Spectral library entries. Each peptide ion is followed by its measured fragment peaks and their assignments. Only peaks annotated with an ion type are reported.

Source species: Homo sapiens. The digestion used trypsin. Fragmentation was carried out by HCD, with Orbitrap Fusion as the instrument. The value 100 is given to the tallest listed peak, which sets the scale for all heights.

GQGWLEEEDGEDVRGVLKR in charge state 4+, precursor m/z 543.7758
158.093 12 a2
159.092 36 W immonium
169.061 44 b2-17
175.120 100 y1
186.088 47 b2
226.082 9 b3-17
243.110 17 b3
302.098 8 int. EDG
357.193 13 int. GWL
401.194 12 a4
414.284 25 y7^2+
416.299 10 y3
429.189 9 b4
471.798 10 y8^2+
525.248 11 b5-17
564.830 21 y10^2+
572.390 20 y5
622.344 15 y11^2+
742.384 7 y13-18^2+
751.390 11 y13^2+
Estimated probability: 0.99